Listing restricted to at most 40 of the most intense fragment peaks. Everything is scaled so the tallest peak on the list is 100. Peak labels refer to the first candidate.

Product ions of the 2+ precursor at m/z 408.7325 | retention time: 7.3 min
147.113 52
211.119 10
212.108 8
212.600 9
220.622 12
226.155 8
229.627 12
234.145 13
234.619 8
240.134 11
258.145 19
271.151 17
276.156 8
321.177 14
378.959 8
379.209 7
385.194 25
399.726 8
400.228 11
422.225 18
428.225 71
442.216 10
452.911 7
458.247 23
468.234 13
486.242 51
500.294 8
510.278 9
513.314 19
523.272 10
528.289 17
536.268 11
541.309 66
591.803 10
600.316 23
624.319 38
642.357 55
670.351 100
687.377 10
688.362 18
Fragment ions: 147.113 -> y1, 276.156 -> y2, 428.225 -> b4, 541.309 -> b5, 670.351 -> b6, 258.145 -> y2-H2O, 211.119 -> b2-NH3, 400.228 -> a4, 513.314 -> a5, 642.357 -> a6, 399.726 -> p-H2O++
Proposed sequence: ARAELEK (likely)
Neutral mass: 815.450 Da

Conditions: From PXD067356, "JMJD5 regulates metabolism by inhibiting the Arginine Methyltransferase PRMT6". The study covers Homo sapiens and Mus musculus. Proteolysis was carried out with trypsin. Fragmentation by HCD; spectra measured on Orbitrap Fusion Lumos.